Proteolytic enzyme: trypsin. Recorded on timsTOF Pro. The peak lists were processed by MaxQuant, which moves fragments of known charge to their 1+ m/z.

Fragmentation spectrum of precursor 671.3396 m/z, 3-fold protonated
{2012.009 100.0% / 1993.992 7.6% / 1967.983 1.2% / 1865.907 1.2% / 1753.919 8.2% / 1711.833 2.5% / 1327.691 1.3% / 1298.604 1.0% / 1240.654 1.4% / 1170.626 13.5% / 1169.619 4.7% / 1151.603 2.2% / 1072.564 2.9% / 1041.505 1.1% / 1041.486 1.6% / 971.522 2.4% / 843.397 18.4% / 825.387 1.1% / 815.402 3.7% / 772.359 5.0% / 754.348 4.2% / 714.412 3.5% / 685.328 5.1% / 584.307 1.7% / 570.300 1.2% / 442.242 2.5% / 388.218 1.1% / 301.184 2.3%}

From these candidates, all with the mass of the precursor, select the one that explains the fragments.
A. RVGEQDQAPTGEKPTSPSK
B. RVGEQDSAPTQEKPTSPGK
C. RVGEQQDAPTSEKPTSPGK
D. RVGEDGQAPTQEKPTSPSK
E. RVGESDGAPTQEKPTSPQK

B = RVGEQDSAPTQEKPTSPGK. Matched b and y ions: 5 for A, 17 for B, 8 for C, 2 for D and 4 for E.

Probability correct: 99%
Peak assignments:
* 301.184 = y3
* 388.218 = y4
* 714.412 = y7
* 971.522 = y9
* 1072.564 = y10
* 1169.619 = y11
* 1240.654 = y12
* 1327.691 = y13
* 442.242 = b4
* 570.300 = b5
* 685.328 = b6
* 772.359 = b7
* 843.397 = b8
* 1041.505 = b10
* 1298.604 = b12
* 1711.833 = b16
* 1865.907 = b18
* 1151.603 = y11-H2O
* 754.348 = b7-H2O
* 825.387 = b8-H2O
* 815.402 = a8
* 2012.009 = precursor
* 584.307 = int PTQEK